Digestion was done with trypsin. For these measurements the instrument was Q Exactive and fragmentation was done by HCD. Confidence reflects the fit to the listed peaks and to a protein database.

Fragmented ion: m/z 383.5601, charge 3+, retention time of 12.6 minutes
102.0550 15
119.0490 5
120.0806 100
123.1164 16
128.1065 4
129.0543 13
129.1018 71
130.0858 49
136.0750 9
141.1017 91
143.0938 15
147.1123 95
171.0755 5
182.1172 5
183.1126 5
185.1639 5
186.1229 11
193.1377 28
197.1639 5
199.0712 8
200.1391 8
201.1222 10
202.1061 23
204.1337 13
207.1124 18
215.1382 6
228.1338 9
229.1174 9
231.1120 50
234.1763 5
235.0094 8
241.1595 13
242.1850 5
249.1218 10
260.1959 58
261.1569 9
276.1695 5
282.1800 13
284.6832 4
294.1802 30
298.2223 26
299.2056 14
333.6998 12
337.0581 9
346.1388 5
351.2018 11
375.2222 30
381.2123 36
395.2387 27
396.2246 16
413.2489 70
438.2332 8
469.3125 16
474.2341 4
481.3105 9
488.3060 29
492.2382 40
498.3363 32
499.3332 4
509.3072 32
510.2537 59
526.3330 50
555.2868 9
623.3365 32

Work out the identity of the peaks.
mz,ion
120.0806,imm. F
147.1123,y1
141.1017,b2-H2O^2+
129.1018,y1-H2O
413.2489,b3
510.2537,y4
526.3330,b4
130.0858,y1-NH3
492.2382,y4-H2O
381.2123,y3
498.3363,a4
509.3072,b4-NH3
623.3365,y5
294.1802,y2
395.2387,b3-H2O
396.2246,b3-NH3
102.0550,imm. E
299.2056,b2
282.1800,b2-NH3
186.1229,b1
228.1338,internal LN
200.1391,internal LN-CO
276.1695,y2-H2O

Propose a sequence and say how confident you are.
[Carbamidomethyl]-KLNILESFK - fairly confident

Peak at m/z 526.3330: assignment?
Peak m/z 526.3330 -> b4: the first 4 residues (KLNI), charge 1+.

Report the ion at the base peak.
Identity of m/z 120.0806: imm. F - the immonium ion of phenylalanine.

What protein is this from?
Protein disulfide-isomerase 1 (pdi1, Q86IA3, Dictyostelium discoideum), residues 353 to 361.

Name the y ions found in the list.
y1, y2, y3, y4 and y5.